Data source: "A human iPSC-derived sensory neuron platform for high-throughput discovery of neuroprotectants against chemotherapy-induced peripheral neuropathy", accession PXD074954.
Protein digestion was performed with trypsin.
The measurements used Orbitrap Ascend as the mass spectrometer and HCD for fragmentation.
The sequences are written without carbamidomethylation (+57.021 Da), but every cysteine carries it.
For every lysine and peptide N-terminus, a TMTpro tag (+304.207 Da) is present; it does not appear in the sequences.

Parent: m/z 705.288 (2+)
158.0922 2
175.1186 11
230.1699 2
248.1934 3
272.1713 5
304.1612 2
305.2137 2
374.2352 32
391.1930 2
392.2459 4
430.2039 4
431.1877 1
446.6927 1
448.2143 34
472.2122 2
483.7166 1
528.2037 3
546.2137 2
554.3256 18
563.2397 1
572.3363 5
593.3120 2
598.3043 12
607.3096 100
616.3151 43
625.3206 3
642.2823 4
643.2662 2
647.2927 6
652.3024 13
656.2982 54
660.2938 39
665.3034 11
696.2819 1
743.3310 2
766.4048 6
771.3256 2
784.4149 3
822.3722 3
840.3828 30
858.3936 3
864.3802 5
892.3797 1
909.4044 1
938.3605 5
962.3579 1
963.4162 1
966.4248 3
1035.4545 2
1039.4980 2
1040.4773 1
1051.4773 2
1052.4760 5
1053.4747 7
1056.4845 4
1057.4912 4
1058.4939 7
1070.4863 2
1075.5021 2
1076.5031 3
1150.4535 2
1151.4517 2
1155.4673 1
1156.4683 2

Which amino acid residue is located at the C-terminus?
R (arginine).

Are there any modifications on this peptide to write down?
Yes. On the peptide: phosphorylation on S1 and phosphorylation on T3.

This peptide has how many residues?
9 amino acid residues.

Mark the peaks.
175.12 is y1, 304.16 is y2, 391.19 is y3, 448.21 is y4, 563.24 is y5, 660.29 is y6, 938.36 is y8, 472.21 is b1, 962.36 is b5, 158.09 is y1-NH3, 430.20 is y4-H2O, 431.19 is y4-NH3, 546.21 is y5-NH3, 642.28 is y6-H2O, 643.27 is y6-NH3, 743.33 is y7-H3PO4, 840.38 is y8-H3PO4, 652.30 is b3-H3PO4, 864.38 is b5-H3PO4, 656.30 is precursor-H3PO4++, 696.28 is precursor-H2O++, 305.21 is intact tag

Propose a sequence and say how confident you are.
1. S[Phospho]PT[Phospho]PDGSER - 0.99

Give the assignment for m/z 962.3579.
The identity of the m/z 962.3579 peak is b5: the first 5 residues (SPTPD), charge 1+.